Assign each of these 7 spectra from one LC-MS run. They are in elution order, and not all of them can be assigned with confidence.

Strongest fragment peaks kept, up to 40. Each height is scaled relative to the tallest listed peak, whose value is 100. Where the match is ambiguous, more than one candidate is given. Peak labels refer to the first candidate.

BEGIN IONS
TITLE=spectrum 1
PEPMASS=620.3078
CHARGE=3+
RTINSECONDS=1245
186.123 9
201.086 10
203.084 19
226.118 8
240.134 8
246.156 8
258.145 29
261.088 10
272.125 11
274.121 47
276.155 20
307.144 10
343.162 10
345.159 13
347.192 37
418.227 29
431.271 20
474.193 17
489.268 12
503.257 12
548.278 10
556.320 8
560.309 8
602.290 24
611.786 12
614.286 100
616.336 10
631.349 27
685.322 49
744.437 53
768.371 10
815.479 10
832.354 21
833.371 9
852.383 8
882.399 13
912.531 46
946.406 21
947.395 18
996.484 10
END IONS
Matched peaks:
y3 431.271
y4 560.309
y5 631.349
y6 744.437
y7 815.479
y8 912.531
b5 614.286
b6 685.322
b6 2+ 343.162
b7 832.354
b8 947.395
b8 2+ 474.193
internal-AE 201.086
Putative peptide: RDLNDAM(+15.99)N(+0.98)PALAEQRK (prob. 0.85) / something unlisted (prob. 0.15)
Intensity explained: 48%; Protein: PDZ domain-containing protein (LMXM_12_1120, E9AP12); Observed mass: 1857.902 Da

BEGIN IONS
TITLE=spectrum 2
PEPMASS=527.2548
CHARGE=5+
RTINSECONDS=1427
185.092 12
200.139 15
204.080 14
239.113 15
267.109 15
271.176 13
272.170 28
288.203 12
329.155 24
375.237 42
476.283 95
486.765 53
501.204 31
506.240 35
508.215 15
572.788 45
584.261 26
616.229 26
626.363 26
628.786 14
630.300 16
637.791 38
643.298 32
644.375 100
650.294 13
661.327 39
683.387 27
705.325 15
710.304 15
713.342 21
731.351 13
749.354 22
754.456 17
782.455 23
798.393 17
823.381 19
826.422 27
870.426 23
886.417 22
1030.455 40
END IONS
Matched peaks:
y2 288.203
y3 375.237
y4 476.283
y6 644.375
y9 2+ 486.765
y11 2+ 572.788
y12 2+ 630.300
y16 2+ 823.381
b7 650.294
b8 749.354
b9 886.417
b13 2+ 637.791
y2-NH3 271.176
y6-H2O 626.363
b8-H2O 731.351
b13-H2O 2+ 628.786
internal-HT 239.113
internal-N(+0.98)GR 329.155
Putative peptide: AADGPHTVHTTADVDGN(+0.98)GRDPATSIR (prob. 0.90)
Intensity explained: 53%; Protein: Uncharacterized protein (LMXM_30_1680, E9B1W8); Observed mass: 2631.238 Da

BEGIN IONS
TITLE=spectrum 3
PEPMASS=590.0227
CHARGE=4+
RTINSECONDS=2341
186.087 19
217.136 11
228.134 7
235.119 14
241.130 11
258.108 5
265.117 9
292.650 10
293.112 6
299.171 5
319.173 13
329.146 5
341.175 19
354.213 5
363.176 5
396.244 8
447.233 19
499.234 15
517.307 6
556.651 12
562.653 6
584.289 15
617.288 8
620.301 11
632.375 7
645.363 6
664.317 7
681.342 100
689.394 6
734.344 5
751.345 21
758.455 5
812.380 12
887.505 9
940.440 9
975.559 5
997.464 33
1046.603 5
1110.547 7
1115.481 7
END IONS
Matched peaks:
y3 319.173
y4 447.233
y5 584.289
y5 2+ 292.650
y6 681.342
y6 2+ 341.175
y7 812.380
y9 940.440
y10 997.464
y10 2+ 499.234
y11 1110.547
b5 620.301
b6 751.345
b10 1115.481
y6-NH3 664.317
internal-GGA 186.087
internal-IGG 228.134
internal-PH 235.119
internal-QE 258.108
internal-IGGA 299.171
internal-QEA 329.146
internal-PHQ 363.176
Putative peptide: KYQEAMYGSGMIGGAMPHQSGR as its M+1 isotope (prob. 0.99)
Intensity explained: 74%; Protein: Uncharacterized protein (LMXM_24_1990, E9AX45); Observed mass: 2356.062 Da (M+1 peak)

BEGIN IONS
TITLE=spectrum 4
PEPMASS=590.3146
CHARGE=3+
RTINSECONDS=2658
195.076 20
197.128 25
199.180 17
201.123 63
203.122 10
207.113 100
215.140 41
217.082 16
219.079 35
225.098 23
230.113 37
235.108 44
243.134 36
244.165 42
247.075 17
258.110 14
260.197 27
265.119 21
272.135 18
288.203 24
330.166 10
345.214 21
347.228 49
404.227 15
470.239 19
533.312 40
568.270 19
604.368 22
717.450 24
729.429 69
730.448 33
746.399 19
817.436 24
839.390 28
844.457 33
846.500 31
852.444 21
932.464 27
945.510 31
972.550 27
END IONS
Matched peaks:
y2 260.197
y3 347.228
y4 533.312
y6 729.429
y7 844.457
y8 972.550
b2 201.123
internal-PVWS 470.239
Putative peptide: SLIEESHKDPVWSLK as its M+1 isotope (prob. 0.99)
Intensity explained: 27%; Protein: Dynein (LMXM_31_1060, E9B2N1); Observed mass: 1767.922 Da (M+1 peak)

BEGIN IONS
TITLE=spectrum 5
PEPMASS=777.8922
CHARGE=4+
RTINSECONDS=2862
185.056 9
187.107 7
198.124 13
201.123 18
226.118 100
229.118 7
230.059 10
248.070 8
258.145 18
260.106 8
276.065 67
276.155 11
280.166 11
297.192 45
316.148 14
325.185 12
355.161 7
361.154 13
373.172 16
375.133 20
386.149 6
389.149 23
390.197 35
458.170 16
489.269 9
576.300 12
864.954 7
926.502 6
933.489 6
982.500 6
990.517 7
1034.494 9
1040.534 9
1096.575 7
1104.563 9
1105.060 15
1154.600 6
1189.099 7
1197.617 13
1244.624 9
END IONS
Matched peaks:
y2 276.155
y3 390.197
y4 489.269
y5 576.300
y10 1034.494
y12 1244.624
y16 2+ 864.954
y17 2+ 933.489
y18 2+ 990.517
y20 2+ 1104.563
y22 2+ 1197.617
b3 226.118
b4 325.185
y2-H2O 258.145
y3-NH3 373.172
y22-NH3 2+ 1189.099
a3 198.124
a4 297.192
internal-SV 187.107
internal-IS 201.123
internal-DI 229.118
internal-C(+57.02)D-CO 248.070
internal-VC(+57.02) 260.106
internal-C(+57.02)D 276.065
internal-DIS 316.148
internal-C(+57.02)LS 361.154
internal-VC(+57.02)D 375.133
internal-C(+57.02)DI 389.149
y20 2+ isotope 1105.060
Putative peptide: GPAVC(+57.02)DISVEVNHQTVRPIAGGC(+57.02)LSVNEK as its M+2 isotope (prob. 0.85) / GPAVC(+57.02)DISVEVN(+0.98)HQTVRPIAGGC(+57.02)LSVNEK as its M+1 isotope (prob. 0.05)
Deamidation and a 13C precursor both add about 1 Da.
Intensity explained: 85%; Protein: Voltage-dependent anion-selective channel (LMXM_02_0450, E9AJK7); Observed mass: 3107.540 Da (M+2 peak)

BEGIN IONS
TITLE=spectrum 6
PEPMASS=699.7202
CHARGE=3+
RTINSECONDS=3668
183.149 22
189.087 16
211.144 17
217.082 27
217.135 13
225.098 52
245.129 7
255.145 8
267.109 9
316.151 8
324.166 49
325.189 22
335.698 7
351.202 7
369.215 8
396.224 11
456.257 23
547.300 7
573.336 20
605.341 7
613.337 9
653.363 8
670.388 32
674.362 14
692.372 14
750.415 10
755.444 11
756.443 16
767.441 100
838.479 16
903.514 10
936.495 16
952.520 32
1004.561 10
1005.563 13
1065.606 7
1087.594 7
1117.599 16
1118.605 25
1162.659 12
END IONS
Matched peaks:
y4 547.300
y10 1117.599
y18 2+ 1004.561
b2 217.082
b3 316.151
y2-NH3 245.129
a2 189.087
y10 isotope 1118.605
Putative peptide: SEVVALLHEPTTGTIWVSR as its M+2 isotope (prob. 0.55) / something unlisted (prob. 0.45)
Observed mass: 2096.139 Da (M+2 peak)

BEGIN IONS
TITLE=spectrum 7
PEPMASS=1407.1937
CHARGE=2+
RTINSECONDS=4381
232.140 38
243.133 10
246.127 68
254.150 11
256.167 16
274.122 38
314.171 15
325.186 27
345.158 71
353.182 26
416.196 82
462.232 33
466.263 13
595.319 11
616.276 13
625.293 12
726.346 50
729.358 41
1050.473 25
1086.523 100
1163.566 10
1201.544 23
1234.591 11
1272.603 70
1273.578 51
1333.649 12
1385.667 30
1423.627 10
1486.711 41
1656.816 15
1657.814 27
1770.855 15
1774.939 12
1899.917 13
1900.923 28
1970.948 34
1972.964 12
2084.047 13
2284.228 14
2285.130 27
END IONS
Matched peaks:
y2 232.140
y4 462.232
y5 625.293
y6 726.346
y9 1086.523
y10 1201.544
y11 1272.603
y12 1385.667
y13 1486.711
y15 1656.816
y16 1770.855
y17 1899.917
y18 1970.948
y19 2084.047
b2 274.122
b3 345.158
b4 416.196
b7 729.358
a2 246.127
internal-EL 243.133
internal-IAA 256.167
internal-IAE 314.171
y15 isotope 1657.814
y17 isotope 1900.923
Putative peptide: C(+57.02)IAAIAELAENGLTIADNFVTYTEGR as its M+1 isotope (prob. 0.99)
Intensity explained: 76%; Protein: Paraflagellar rod component (LMXM_09_1320, E9AMY4); Observed mass: 2812.373 Da (M+1 peak)

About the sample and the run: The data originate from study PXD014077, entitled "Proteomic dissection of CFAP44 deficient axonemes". The origin of the sample is Leishmania mexicana MHOM/GT/2001/U1103. Protein cleavage by trypsin. The fragmentation method was HCD, and the measurements were made on Q Exactive.